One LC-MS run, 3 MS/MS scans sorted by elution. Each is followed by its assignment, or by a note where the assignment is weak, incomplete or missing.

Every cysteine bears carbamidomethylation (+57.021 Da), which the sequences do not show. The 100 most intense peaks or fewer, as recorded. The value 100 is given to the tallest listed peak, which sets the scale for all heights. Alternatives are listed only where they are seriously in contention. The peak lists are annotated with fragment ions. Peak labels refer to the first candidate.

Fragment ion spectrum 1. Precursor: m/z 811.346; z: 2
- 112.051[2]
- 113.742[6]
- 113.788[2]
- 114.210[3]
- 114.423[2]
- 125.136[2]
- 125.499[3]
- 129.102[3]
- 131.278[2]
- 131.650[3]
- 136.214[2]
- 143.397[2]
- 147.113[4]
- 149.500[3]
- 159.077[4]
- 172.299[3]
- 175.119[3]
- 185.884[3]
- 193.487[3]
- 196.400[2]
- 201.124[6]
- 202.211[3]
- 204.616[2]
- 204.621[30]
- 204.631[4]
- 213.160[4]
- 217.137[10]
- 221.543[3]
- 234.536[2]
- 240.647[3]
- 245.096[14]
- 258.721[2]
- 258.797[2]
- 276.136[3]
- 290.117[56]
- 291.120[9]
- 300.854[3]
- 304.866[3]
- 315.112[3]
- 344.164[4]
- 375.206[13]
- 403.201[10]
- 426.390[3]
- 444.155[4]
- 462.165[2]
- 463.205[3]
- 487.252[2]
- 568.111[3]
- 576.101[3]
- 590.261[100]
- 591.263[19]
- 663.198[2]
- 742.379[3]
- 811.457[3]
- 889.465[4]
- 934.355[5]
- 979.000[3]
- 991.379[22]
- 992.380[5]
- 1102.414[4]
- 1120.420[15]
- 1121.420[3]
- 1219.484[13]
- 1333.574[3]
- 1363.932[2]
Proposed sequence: unidentified

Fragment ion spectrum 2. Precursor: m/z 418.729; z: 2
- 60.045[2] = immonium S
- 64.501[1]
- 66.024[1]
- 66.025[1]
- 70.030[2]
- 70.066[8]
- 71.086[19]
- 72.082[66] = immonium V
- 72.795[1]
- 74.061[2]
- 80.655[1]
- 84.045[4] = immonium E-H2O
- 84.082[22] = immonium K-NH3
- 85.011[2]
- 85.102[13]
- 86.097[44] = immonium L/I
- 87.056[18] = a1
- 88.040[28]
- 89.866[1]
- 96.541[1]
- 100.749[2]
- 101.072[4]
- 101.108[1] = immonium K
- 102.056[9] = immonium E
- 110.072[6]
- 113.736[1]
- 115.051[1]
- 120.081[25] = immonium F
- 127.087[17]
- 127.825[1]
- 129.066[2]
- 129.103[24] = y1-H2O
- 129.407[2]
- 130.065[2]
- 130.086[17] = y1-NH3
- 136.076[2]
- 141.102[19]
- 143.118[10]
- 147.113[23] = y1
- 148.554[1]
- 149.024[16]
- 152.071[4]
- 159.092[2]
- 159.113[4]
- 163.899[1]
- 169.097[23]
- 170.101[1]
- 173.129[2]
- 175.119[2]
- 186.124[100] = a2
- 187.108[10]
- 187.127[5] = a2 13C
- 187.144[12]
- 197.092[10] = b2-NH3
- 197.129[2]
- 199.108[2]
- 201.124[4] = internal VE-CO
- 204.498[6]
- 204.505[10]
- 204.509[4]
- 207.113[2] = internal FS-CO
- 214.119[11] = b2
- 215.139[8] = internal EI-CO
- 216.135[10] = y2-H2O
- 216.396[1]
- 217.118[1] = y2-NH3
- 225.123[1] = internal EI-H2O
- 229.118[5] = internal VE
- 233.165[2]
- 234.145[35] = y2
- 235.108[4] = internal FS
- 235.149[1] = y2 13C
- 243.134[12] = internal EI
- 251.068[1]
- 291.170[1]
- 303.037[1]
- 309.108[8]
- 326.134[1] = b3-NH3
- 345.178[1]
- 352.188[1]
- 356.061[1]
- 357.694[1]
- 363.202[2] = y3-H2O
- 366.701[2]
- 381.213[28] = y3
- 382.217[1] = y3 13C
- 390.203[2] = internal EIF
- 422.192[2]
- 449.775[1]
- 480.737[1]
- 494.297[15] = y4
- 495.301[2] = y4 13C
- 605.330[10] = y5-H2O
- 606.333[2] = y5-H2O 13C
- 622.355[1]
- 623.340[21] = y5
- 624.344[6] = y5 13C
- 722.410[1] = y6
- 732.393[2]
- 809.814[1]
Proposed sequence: NVEIFSK (very high, 98%)
Mods: none; Theoretical neutral mass: 835.4440 Da

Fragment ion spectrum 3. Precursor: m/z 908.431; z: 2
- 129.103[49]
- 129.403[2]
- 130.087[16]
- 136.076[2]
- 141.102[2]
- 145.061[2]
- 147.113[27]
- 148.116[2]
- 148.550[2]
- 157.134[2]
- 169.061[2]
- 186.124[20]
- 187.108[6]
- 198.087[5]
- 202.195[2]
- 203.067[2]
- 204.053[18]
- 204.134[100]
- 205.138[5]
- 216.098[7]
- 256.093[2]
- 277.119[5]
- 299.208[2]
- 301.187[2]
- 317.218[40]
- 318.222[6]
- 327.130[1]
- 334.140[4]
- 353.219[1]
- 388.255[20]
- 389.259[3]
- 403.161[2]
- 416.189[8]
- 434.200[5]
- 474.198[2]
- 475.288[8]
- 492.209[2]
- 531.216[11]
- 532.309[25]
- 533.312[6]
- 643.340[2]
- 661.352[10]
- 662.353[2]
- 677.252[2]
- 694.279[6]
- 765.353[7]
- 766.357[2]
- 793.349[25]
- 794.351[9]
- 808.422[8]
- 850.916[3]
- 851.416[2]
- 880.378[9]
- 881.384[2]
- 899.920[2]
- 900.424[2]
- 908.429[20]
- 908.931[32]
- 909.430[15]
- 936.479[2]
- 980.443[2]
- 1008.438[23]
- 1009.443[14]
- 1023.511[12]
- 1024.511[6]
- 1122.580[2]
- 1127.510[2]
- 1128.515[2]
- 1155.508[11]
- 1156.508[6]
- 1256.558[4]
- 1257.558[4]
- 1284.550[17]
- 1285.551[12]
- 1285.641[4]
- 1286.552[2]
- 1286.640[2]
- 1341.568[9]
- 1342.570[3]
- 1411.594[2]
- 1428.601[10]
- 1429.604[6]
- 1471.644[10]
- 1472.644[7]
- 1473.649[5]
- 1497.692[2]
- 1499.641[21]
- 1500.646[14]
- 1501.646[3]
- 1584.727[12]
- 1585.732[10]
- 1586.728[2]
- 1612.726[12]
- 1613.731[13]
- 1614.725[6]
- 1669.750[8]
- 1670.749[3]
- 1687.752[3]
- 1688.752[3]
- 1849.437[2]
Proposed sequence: unidentified

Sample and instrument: Proteins were digested with trypsin. MS used: Q Exactive.